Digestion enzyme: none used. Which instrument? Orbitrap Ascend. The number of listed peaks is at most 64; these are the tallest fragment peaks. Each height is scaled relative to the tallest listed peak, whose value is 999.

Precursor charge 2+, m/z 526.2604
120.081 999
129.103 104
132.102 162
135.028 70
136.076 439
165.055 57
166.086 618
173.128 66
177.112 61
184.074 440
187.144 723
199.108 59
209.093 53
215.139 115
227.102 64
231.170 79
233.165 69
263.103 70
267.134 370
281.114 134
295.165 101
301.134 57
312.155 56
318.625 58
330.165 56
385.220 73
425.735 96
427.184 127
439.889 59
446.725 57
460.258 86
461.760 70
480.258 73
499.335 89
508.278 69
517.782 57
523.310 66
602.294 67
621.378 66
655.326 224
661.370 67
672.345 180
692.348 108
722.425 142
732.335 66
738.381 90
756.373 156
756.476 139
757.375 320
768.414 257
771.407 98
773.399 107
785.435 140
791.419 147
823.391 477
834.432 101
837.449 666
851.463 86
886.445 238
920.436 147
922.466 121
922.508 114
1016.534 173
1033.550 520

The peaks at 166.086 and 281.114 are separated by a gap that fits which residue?
Gap 115.028: aspartate (D), residue mass 115.027.

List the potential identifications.
KISMPDVDF
Confidence: highly likely, 95%

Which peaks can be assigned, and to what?
F immonium 120.081
y1 166.086
b8 886.445
b6 672.345
y2 281.114
internal PDVD 427.184
b7 771.407
b4 460.258
y2-H2O 263.103
internal PDV 312.155

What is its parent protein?
Neuroblast differentiation-associated protein AHNAK (AHNAK, Q09666), residues 2311 to 2319.

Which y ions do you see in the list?
y1 and y2.

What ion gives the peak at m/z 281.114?
The peak at m/z 281.114 comes from y2, that is, the last 2 residues (DF), charge 1+.

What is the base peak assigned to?
The signal at m/z 120.081 is annotated F immonium: the immonium ion of phenylalanine.